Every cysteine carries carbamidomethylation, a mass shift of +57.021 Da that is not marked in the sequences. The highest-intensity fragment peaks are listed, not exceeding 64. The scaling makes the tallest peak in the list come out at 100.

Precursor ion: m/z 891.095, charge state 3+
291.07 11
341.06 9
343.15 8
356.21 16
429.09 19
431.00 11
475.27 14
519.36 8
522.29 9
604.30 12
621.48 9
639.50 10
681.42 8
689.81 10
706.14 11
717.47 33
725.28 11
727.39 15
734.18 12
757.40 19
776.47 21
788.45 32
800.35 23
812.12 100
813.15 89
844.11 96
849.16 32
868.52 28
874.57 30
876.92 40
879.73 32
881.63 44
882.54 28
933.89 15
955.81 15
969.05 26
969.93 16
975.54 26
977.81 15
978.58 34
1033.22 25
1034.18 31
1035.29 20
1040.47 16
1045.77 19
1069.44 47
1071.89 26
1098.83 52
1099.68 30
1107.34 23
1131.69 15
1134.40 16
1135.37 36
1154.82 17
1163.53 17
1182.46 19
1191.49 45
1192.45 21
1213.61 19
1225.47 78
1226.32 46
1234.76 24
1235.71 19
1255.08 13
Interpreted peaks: y3 = 291.07, y5 = 475.27, y6 = 604.30, y7 = 717.47, y8 = 788.45, y16^2 = 879.73, b6 = 639.50, b14^2 = 800.35, b17^2 = 977.81, b19^2 = 1098.83, b20^2 = 1134.40, b21^2 = 1191.49, b22^2 = 1234.76, b5-18 = 522.29, b17-18^2 = 969.05
Candidate sequences: {"TGYAFVDCPDESWALK(+43.01)AIEALSGK": "35%"}

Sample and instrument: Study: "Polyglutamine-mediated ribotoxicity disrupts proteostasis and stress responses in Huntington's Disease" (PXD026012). Species in the dataset: Homo sapiens and Mus musculus. Protease used: trypsin. Fragment m/z values are accurate only to about 0.5.